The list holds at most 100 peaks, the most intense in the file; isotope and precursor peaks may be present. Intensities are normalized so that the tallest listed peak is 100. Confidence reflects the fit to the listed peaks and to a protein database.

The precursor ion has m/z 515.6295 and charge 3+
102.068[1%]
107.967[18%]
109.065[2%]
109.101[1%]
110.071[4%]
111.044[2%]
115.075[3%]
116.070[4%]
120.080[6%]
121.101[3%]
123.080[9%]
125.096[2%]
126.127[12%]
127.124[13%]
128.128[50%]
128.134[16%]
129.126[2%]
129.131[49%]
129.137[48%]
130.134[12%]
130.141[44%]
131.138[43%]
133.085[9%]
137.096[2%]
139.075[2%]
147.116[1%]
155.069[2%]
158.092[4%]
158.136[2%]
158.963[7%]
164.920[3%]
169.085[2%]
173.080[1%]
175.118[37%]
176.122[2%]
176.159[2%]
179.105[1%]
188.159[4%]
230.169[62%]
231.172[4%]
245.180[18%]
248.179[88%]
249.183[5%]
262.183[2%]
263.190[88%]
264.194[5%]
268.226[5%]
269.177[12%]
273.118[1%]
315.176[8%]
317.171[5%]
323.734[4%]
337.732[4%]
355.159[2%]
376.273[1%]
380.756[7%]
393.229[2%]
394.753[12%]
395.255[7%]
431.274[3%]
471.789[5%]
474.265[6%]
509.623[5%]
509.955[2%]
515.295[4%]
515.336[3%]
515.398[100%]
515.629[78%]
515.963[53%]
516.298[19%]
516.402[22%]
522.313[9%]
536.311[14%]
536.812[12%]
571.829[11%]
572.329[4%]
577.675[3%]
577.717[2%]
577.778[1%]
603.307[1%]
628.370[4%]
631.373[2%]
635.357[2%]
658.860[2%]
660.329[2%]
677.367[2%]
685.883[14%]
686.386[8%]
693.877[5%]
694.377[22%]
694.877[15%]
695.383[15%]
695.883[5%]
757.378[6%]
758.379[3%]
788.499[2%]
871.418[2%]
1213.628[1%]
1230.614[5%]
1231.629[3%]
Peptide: [TMT6plex]-SK[TMT6plex]NPGEALDR
Conf.: 99%
PTMs: a TMT 6/10/11-plex tag on the N-terminus and a TMT 6/10/11-plex tag on K2
Chemical formula: C60[13C]8H115N17[15N]2O21
Monoisotopic mass: 1543.8724 Da
Explained intensity: 54%
Bonds covered: 8 of 9
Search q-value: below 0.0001
Neutral mass: 1543.867 Da
Ions assigned: 515.629 is precursor^3; 230.169 is whole tag; 515.963 is precursor^3 M+1; 128.128 is tag reporter; 129.131 is tag reporter; 129.137 is tag reporter; 130.141 is tag reporter; 131.138 is tag reporter; 175.118 is y1; 516.298 is precursor^3 M+2; 128.134 is tag reporter; 536.311 is b6^2; 685.883 is b9^2; 127.124 is tag reporter; 130.134 is tag reporter; 126.127 is tag reporter; 536.812 is b6^2 M+1; 394.753 is b3^2; 571.829 is b7^2; 686.386 is b9^2 M+1; 395.255 is b3^2 M+1; 474.265 is y4; 757.378 is y7; 509.623 is precursor-H2O^3; 471.789 is b5^2; 572.329 is b7^2 M+1; 158.092 is y1-NH3; 231.172 is whole tag M+1; 337.732 is b2^2; 628.370 is b8^2; 758.379 is y7 M+1; 660.329 is y6; 176.122 is y1 M+1; 355.159 is int PGEA; 509.955 is precursor-H2O^3 M+1; 788.499 is b3; 129.126 is tag reporter; 677.367 is b9-NH3^2; 871.418 is y8; 273.118 is y2-NH3; 603.307 is y5

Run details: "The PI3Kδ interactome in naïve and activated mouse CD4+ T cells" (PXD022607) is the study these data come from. Taxonomy: Mus musculus. Proteins were proteolysed with trypsin. Note that the data were acquired on Q Exactive Plus with HCD fragmentation.